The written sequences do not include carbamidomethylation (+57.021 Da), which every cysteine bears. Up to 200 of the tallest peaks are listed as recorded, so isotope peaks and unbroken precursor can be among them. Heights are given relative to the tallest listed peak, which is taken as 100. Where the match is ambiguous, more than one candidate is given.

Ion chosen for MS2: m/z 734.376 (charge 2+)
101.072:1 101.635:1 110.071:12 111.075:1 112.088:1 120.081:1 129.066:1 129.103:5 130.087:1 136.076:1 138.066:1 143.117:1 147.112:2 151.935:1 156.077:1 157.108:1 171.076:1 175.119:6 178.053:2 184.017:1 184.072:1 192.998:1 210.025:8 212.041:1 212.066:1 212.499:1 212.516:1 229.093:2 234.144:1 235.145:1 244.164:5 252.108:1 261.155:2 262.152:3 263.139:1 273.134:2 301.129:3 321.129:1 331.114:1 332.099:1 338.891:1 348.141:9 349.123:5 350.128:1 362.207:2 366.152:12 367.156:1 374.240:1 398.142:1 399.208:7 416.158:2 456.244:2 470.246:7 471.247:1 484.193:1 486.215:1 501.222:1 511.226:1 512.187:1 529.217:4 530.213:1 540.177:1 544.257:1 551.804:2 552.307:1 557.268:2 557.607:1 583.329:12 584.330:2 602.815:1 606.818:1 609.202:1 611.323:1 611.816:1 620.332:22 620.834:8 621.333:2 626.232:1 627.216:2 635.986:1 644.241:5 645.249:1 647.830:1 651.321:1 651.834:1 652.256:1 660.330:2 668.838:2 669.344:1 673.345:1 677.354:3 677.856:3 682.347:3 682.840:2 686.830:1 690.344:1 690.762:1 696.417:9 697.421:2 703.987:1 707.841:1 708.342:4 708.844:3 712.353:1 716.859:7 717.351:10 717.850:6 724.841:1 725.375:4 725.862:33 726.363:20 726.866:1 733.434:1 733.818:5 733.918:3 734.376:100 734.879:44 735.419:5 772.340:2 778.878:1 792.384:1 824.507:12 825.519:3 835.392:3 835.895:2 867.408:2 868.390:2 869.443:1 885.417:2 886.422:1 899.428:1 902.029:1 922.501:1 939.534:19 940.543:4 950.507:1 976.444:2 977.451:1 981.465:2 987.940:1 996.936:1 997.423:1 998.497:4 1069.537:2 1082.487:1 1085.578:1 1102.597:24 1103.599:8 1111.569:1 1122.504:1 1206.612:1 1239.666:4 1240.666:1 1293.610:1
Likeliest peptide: NNHYDKILAHSR (confidence 0.99)
PTMs: none | Molecular formula: C63H98N22O19 | Explained intensity: 78% | Bond coverage: 11 of 11 | Protein: Periostin (POSTN, Q15063) | Residues: 22-33 | Taxon: Homo sapiens | Order taken from the database: none
Identified fragments: 110.07 immonium H, 111.08 immonium H 13C, 112.09 immonium R-NH3, 136.08 immonium Y, 157.11 y1-H2O, 175.12 y1, 212.07 b2-NH3, 229.09 b2, 252.11 int(NH), 262.15 y2, 273.13 int(HY-CO), 301.13 int(HY), 348.14 b3-H2O, 349.12 b3-NH3, 350.13 b3-NH3 13C, 366.15 b3, 367.16 b3 13C, 399.21 y3, 416.16 int(HYD), 470.25 y4, 471.25 y4 13C, 501.22 a4, 512.19 b4-NH3, 529.22 b4, 551.80 y9++, 552.31 y9++ 13C, 583.33 y5, 584.33 y5 13C, 611.32 y10-H2O++, 611.82 y10-NH3++, 620.33 y10++, 620.83 y10++ 13C, 621.33 y10++ 13C2, 626.23 b5-H2O, 627.22 b5-NH3, 644.24 b5, 645.25 b5 13C, 668.84 y11-NH3++, 669.34 y11-NH3++ 13C, 677.35 y11++, 677.86 y11++ 13C, 696.42 y6, 697.42 y6 13C, 725.38 p-H2O++, 725.86 p-NH3++, 726.36 p-NH3++ 13C, 726.87 p-NH3++ 13C2, 734.38 p++, 734.88 p++ 13C, 772.34 b6, 824.51 y7, 867.41 b7-H2O, 868.39 b7-NH3, 885.42 b7, 886.42 b7 13C, 922.50 y8-NH3, 939.53 y8, 940.54 y8 13C, 981.47 b8-NH3, 998.50 b8, 1069.54 b9, 1085.58 y9-NH3, 1102.60 y9, 1103.60 y9 13C, 1206.61 b10, 1239.67 y10, 1240.67 y10 13C, 1293.61 b11

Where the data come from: The sample derives from Homo sapiens. The sample: material: lung tissue; clinical group: adjacent non-malignant lung tissue; method: nanoLC-MS/MS, Q Exactive Plus, data-dependent, label-free. Fragmentation mode: HCD.